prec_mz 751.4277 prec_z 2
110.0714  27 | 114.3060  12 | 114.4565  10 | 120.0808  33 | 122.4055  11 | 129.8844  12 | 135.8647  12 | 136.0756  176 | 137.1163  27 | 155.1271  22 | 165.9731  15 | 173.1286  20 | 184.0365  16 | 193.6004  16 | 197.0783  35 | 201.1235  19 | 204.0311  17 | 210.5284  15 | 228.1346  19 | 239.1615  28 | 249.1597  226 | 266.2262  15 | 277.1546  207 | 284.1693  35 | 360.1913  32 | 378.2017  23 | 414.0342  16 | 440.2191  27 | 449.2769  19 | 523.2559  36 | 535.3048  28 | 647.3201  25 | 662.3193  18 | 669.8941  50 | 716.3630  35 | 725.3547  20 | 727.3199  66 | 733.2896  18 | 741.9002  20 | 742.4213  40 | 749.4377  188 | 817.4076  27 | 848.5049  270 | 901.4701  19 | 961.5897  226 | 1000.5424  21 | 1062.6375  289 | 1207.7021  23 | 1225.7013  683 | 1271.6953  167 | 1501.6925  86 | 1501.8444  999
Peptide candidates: {"YLYTLVITDK(+8.01)EK(+8.01)": 0.99}
Calculated mass: 1500.8410 Da; Error: -0.1 ppm; Share of listed intensity explained: 80%; Bond coverage: 9 of 11; Taxon: Homo sapiens; Observed mass: 1500.841 Da
Assigned peaks: 155.1271 is y1 | 284.1693 is y2 | 535.3048 is y4 | 749.4377 is y6 | 848.5049 is y7 | 961.5897 is y8 | 1062.6375 is y9 | 1225.7013 is y10 | 669.8941 is y11++ | 277.1546 is b2 | 440.2191 is b3 | 137.1163 is y1-H2O | 523.2559 is b4-H2O | 249.1597 is a2 | 742.4213 is prec-H2O++ | 1501.8444 is prec | 360.1913 is int LYT-H2O | 378.2017 is int LYT | 136.0756 is Imm-Y

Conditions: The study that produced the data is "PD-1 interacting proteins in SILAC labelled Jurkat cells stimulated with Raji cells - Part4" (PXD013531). Sample organism: Homo sapiens. Jurkat-PD-1-OST cells mixed with SILAC heavy (Lys8/Arg10) Raji cells plus SEE, lysed in n-dodecyl-β-maltoside, Strep-Tactin affinity purification, trypsin digestion; Orbitrap Fusion Lumos HCD data-dependent acquisition. Sample details: strain: Jurkat T cells with heavy-labelled Raji B cells; material: PD-1-OST affinity-purified complexes from cell lysate; extract: Strep-Tactin affinity purification. Digested with trypsin. Data were collected on Orbitrap Fusion Lumos. Note that fragments of known charge are reported as if singly charged.